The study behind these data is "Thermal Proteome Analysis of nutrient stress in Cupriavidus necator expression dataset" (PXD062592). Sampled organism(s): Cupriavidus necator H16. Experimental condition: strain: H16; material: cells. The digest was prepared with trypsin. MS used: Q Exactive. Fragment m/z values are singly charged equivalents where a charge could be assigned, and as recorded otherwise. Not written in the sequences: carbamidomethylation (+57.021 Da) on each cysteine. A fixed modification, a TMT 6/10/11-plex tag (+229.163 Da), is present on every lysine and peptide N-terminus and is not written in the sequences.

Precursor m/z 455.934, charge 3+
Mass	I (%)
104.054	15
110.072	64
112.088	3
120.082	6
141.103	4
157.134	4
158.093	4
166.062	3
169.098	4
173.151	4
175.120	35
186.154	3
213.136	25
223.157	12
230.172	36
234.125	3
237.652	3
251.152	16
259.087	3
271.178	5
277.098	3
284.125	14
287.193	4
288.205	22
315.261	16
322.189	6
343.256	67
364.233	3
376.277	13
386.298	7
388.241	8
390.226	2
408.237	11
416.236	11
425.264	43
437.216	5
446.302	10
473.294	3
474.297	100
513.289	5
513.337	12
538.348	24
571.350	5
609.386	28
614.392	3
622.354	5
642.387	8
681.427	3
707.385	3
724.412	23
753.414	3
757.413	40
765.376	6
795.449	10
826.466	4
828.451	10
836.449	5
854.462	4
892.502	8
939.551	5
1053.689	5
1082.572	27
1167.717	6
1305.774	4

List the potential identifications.
LMPADALHIR (prob. 99%)

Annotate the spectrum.
b2: 474.30
b1: 343.26
imm H: 110.07
y3: 425.26
b5: 757.41
tag ion: 230.17
y1: 175.12
y5: 609.39
y3²⁺: 213.14
y4: 538.35
y6: 724.41
y2: 288.21
int. LH: 251.15
a1: 315.26
imm M: 104.05
int. PAD: 284.13
int. LH-CO: 223.16
y3-NH3: 408.24
y7: 795.45
a2: 446.30
b6: 828.45
b4: 642.39
y8: 892.50
int. ALH: 322.19
b3: 571.35
y2-NH3: 271.18
int. DALH: 437.22
int. PA-CO: 141.10
y1-NH3: 158.09
int. PA: 169.10
imm R-NH3: 112.09
a4: 614.39
int. LHI: 364.23
y6-NH3: 707.39

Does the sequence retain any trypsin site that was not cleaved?
The peptide contains none.

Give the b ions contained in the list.
b1, b2, b3, b4, b5 and b6.

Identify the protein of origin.
UDP-N-acetylmuramoylalanine--D-glutamate ligase (murD, Q0K6M2), residues 313 to 322.